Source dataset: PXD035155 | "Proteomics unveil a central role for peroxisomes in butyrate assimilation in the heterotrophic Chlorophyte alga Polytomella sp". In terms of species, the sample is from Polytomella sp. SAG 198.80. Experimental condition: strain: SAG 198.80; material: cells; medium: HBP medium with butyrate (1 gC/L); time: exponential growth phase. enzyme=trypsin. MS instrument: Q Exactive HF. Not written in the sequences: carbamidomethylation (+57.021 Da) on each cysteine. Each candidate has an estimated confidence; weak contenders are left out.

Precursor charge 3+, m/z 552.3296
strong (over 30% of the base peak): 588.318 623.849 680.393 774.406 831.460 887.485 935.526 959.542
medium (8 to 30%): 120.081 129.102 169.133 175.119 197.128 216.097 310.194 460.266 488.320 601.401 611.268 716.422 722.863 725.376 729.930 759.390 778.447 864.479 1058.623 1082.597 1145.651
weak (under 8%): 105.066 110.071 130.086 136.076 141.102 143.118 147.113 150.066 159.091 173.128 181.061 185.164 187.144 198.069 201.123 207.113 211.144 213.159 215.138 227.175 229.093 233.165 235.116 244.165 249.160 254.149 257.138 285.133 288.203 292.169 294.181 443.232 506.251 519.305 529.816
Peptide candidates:
1. VPVLTSVKDDLTVLR [99%]
Mods: none | Elemental formula: C74H131N19O23 | Precursor mass error: +0.3 ppm | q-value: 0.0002 | Protein match: Betaine lipid synthase (PPAR00522_LOCUS6314, A0A7S0URH5) | Location: 25-39
Annotated peaks: 175.12 [y1] | 288.20 [y2] | 488.32 [y4] | 601.40 [y5] | 716.42 [y6] | 831.46 [y7] | 959.54 [y8] | 1058.62 [y9] | 529.82 [y9 2+] | 1145.65 [y10] | 623.85 [y11 2+] | 680.39 [y12 2+] | 729.93 [y13 2+] | 778.45 [y14 2+] | 519.31 [y14 3+] | 197.13 [b2] | 169.13 [a2] | 173.13 [int. TV-CO] | 185.16 [int. VL-CO] | 187.14 [int. LT-CO] | 201.12 [int. TV] | 213.16 [int. VL] | 215.14 [int. LT]